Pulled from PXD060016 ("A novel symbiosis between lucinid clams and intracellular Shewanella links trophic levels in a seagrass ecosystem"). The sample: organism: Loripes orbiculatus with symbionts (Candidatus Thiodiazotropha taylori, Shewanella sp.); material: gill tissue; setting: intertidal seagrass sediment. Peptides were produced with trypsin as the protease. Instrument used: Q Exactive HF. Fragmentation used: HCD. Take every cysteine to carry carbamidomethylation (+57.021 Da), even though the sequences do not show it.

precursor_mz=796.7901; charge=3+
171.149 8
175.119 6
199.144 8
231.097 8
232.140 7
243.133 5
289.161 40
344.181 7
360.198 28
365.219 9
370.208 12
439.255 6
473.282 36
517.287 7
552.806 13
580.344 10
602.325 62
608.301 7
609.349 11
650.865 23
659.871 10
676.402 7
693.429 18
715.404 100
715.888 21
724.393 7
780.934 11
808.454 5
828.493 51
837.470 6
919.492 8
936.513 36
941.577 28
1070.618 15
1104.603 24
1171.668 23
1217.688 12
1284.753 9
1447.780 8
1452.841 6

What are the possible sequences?
VVGNPLIDQPALTELLLEIAGGR (confident, 99%)

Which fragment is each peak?
171.149 = a2; 175.119 = y1; 199.144 = b2; 231.097 = int. TE; 232.140 = y2; 243.133 = int. EL; 289.161 = y3; 344.181 = int. LTE; 360.198 = y4; 370.208 = b4; 439.255 = int. PLID; 473.282 = y5; 580.344 = b6; 602.325 = y6; 676.402 = b7-NH3; 693.429 = b7; 715.404 = y7; 808.454 = b8; 828.493 = y8; 919.492 = b9-NH3; 936.513 = b9; 941.577 = y9; 1070.618 = y10; 1104.603 = b11; 1171.668 = y11; 1217.688 = b12; 1284.753 = y12; 1447.780 = b14; 1452.841 = y14